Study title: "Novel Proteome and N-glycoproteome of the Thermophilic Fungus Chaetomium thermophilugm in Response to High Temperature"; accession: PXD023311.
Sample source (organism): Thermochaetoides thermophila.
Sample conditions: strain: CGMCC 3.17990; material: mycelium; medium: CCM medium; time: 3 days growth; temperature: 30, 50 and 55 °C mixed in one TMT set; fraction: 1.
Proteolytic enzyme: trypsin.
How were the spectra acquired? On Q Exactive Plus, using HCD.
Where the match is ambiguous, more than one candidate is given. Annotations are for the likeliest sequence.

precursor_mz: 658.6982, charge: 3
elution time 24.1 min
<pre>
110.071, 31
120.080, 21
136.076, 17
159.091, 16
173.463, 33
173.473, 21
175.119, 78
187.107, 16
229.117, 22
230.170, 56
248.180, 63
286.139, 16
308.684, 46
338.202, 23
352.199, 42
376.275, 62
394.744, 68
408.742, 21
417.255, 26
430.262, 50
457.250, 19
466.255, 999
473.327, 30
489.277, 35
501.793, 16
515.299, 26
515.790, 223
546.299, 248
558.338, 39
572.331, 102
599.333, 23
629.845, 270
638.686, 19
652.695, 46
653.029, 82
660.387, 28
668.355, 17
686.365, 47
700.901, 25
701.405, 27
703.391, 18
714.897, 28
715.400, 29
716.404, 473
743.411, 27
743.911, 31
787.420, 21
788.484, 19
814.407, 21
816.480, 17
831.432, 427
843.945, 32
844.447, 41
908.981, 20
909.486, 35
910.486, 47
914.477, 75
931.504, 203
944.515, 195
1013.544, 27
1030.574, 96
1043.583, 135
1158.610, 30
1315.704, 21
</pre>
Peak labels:
175.119: y1
229.117: internal ID
230.170: intact tag
286.139: internal LDG
308.684: b3++
352.199: b4++
408.742: b5++
457.250: b6-H2O++
466.255: b6++
489.277: y4
515.790: b7++
546.299: y5
572.331: b8++
599.333: b3-NH3
629.845: b9++
652.695: parent-H2O+++
653.029: parent-NH3+++
686.365: b4-NH3
703.391: b4
714.897: b11++
715.400: b11++ isotope
716.404: y7
743.411: b12++
743.911: b12++ isotope
788.484: a5
814.407: y8-NH3
816.480: b5
831.432: y8
843.945: b14++
844.447: b14++ isotope
914.477: b6-NH3
931.504: b6
944.515: y9
1013.544: b7-NH3
1030.574: b7
1043.583: y10
1158.610: y11
1315.704: b10
Peptide candidates:
1) [TMT6plex]-RTESIDVLDGLGSNIR	very high, 99%
Mods: a TMT 6/10/11-plex tag on the N-terminus
Elemental formula: C80[13C]4H145N24[15N]O29
Monoisotopic mass: 1973.0745 Da
Mass error: -0.9 ppm
Cleavages seen: 12 of 15
Protein: NADH-ubiquinone oxidoreductase 78 kDa subunit, mitochondrial (CTHT_0005960, G0RYA1)
Position in protein: 259-274
Species: Chaetomium thermophilum